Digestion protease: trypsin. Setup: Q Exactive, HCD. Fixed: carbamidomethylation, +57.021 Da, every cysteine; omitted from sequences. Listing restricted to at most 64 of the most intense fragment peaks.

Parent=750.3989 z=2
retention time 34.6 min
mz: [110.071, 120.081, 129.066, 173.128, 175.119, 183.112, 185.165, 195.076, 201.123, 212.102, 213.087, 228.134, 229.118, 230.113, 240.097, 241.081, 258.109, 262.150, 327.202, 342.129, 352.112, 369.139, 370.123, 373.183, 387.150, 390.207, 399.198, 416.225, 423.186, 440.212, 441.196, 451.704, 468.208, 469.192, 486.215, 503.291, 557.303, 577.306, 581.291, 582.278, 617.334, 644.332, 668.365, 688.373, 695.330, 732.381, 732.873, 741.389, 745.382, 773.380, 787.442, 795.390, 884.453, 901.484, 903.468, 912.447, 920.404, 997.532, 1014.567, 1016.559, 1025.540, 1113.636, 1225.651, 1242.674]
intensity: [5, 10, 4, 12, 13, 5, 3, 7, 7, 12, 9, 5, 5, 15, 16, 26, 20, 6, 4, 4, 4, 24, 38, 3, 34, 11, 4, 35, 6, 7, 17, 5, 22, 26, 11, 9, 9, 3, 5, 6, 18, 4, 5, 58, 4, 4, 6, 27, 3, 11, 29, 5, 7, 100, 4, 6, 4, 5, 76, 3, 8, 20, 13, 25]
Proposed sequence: QEEVINVANIQSR
Reliability: near certain, 99%
Modified residues: none
Precursor mass error: +6.2 ppm
Matched intensity: 76%
Backbone bonds with an ion: 11 of 12
Measured neutral mass: 1498.783 Da
Fragment ions: 175.119 -> y1, 201.123 -> internal EV-CO, 228.134 -> internal IN, 229.118 -> internal EV, 230.113 -> a2, 240.097 -> b2-H2O, 241.081 -> b2-NH3, 258.109 -> b2, 262.150 -> y2, 327.202 -> internal VIN, 369.139 -> b3-H2O, 370.123 -> b3-NH3, 373.183 -> y3-NH3, 387.150 -> b3, 390.207 -> y3, 399.198 -> internal NVAN, 468.208 -> b4-H2O, 469.192 -> b4-NH3, 486.215 -> b4, 503.291 -> y4, 581.291 -> b5-H2O, 582.278 -> b5-NH3, 617.334 -> y5, 688.373 -> y6, 695.330 -> b6-H2O, 741.389 -> parent-H2O²⁺, 787.442 -> y7, 795.390 -> b7-NH3, 884.453 -> y8-NH3, 901.484 -> y8, 997.532 -> y9-NH3, 1014.567 -> y9, 1113.636 -> y10, 1225.651 -> y11-NH3, 1242.674 -> y11